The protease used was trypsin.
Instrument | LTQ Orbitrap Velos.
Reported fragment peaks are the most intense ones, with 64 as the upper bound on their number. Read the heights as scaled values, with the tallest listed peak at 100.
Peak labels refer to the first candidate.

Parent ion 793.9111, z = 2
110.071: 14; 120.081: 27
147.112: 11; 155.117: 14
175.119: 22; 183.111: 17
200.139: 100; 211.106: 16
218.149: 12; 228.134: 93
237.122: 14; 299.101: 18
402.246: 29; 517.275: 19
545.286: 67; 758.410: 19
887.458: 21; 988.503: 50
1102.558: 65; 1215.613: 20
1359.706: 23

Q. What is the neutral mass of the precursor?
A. (m/z − 1.00728) × 2 = 1585.808 Da.

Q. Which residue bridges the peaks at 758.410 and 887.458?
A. A gap of 129.048 fits glutamate (E), residue mass 129.043.

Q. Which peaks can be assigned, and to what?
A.
175.119: y1
200.139: a2
211.106: b2-NH3
228.134: b2
402.246: y3
517.275: y4
758.410: y6
887.458: y7
988.503: y8
1102.558: y9
1215.613: y10
1359.706: y12

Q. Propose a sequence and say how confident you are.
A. NLGSINTELQDVQR (very strong, 99%)

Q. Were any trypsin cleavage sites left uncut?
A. Zero missed sites.

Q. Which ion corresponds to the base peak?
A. The ion a2 accounts for m/z 200.139: the first 2 residues (NL), charge 1+, minus CO.

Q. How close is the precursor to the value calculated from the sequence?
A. A theoretical m/z of 793.9103 puts the error at +1.0 ppm.

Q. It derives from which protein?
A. Vesicle-trafficking protein SEC22b (SEC22B, O75396), residues 134 to 147.